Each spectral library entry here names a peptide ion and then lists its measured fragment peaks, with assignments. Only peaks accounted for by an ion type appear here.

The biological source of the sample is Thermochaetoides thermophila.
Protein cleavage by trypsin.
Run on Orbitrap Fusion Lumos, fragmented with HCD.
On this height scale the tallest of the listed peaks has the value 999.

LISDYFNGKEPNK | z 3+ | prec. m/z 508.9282
186.124;17 [int. GK]
199.181;999 [a2]
201.123;33 [int. IS]
203.066;103 [int. SD]
212.103;46 [int. PN]
227.175;180 [b2]
244.129;21 [y4++]
251.103;54 [int. DY-CO]
261.156;64 [y2]
262.119;23 [int. FN]
279.098;35 [int. DY]
283.144;111 [int. YF-CO]
298.140;15 [int. ISD-H2O]
300.167;20 [int. NGK]
311.139;39 [int. YF]
314.207;15 [b3]
316.151;33 [int. ISD]
340.198;42 [y3-H2O]
341.182;54 [y3-NH3]
348.119;15 [int. SDY-H2O]
358.209;414 [y3]
366.130;257 [int. SDY]
393.709;33 [y7++]
425.182;17 [int. YFN]
429.210;64 [int. NGKE]
458.731;23 [y8-NH3++]
467.243;100 [y8++]
469.241;100 [y4-H2O]
487.251;76 [y4]
513.198;33 [int. SDYF]
540.263;31 [y9-NH3++]
548.775;225 [y9++]
597.779;16 [y10-NH3++]
606.289;86 [y10++]
615.347;34 [y5]
640.799;53 [y11-H2O++]
641.295;77 [y11-NH3++]
649.805;613 [y11++]
654.357;16 [y6-H2O]
655.344;25 [y6-NH3]
672.368;232 [y6]
697.342;27 [y12-H2O++]
706.346;92 [y12++]
768.400;26 [y7-H2O]
769.385;125 [y7-NH3]
786.411;410 [y7]
915.469;12 [y8-H2O]
916.454;87 [y8-NH3]
933.479;317 [y8]
1079.516;23 [y9-NH3]
1096.542;80 [y9]
1211.569;32 [y10]
1298.604;19 [y11]
Est. probability: 99%

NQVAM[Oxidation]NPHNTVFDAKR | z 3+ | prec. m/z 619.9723
226.082;289 [b2-NH3]
243.108;726 [b2]
325.149;96 [b3-NH3]
342.178;131 [b3]
374.251;124 [y3]
544.286;199 [y9++]
592.812;197 [y10++]
636.346;156 [y5]
649.832;159 [y11++]
723.349;175 [y12++]
723.851;181 [y12++ 13C]
726.871;180 [y13-CH4SO++]
727.372;278 [y13-CH4SO++ 13C]
750.358;195 [y13-NH3++]
758.869;929 [y13++]
776.401;94 [y14-CH4SO++]
808.402;999 [y14++]
836.461;225 [y7]
863.924;99 [y15-NH3++]
950.502;117 [y8]
1184.609;229 [y10]
Est. probability: 99%